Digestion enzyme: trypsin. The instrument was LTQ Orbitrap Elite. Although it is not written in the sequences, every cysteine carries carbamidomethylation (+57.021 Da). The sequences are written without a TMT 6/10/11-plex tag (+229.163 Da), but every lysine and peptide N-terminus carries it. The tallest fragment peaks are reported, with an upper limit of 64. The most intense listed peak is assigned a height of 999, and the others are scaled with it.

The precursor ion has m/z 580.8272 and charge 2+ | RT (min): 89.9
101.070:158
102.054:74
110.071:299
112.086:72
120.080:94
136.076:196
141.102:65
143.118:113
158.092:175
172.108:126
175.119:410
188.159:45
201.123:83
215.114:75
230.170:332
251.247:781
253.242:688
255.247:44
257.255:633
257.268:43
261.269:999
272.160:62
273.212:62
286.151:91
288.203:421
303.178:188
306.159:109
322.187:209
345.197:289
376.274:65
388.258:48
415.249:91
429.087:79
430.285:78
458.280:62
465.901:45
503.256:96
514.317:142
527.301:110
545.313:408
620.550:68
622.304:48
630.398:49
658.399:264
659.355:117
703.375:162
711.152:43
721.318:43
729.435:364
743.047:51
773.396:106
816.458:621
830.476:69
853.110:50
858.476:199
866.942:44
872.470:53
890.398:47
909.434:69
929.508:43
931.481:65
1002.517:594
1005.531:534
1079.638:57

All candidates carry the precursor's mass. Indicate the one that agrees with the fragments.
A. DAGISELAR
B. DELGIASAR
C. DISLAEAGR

DISLAEAGR (C). For the b and y ions, the match counts are 3 for A, 3 for B and 12 for C.

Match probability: 0.99
Peak identities:
immonium E	102.054
immonium R-NH3	112.086
y1-NH3	158.092
y1	175.119
y2-NH3	215.114
tag ion	230.170
internal SLA	272.160
y3-NH3	286.151
y3	303.178
b1	345.197
a2	430.285
b2	458.280
y5	503.256
b3-H2O	527.301
b3	545.313
a4	630.398
b4	658.399
y7	703.375
b5	729.435
y8	816.458
b6	858.476
b7	929.508